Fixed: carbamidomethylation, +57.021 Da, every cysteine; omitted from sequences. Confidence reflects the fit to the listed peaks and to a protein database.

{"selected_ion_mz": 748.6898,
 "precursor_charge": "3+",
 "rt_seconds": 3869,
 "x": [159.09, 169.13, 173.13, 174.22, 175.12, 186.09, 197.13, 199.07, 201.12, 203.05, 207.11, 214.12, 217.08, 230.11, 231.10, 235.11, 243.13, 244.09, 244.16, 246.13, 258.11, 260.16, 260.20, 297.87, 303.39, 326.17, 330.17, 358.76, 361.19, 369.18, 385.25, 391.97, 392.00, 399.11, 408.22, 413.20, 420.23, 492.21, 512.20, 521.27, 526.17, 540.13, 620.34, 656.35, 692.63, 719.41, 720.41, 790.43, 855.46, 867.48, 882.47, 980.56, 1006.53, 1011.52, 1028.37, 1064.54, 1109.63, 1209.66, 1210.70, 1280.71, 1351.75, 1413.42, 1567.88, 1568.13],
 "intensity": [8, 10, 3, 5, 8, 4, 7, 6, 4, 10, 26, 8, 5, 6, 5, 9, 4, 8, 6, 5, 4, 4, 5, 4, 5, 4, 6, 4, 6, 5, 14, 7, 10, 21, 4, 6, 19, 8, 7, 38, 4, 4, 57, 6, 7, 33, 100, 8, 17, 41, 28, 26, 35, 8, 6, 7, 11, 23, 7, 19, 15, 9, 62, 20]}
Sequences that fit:
- SSSPVELTESDTEYVVTCIK 90%
Modified residues: only the fixed ones | Molecular formula: C95H154N22O38S | Precursor mass error: -1.8 ppm | Matched intensity: 23% | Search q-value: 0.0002 | Source protein: Coatomer subunit gamma (G4V6J3) | Protein positions: 659-678 | Measured neutral mass: 2243.048 Da
Fragment ions:
244.09,b3-H2O
260.20,y2
326.17,int(PVE)
413.20,int(SPVE)
420.23,y3
521.27,y4
620.34,y5
719.41,y6
882.47,y7
1011.52,y8
Further peaks fit a co-eluting peptide: AYQEASEIAATQLFPTHPIR, charge 3, m/z 748.38; its peaks: y1 175.12, b2 235.11, y3 385.25, b4 492.21, y6 720.41, y7 867.48, y8 980.56, y11 1280.71, y12 1351.75

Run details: The analysed material came from Schistosoma mansoni. The peptides come from proteins digested with trypsin. The data come from Q Exactive HF.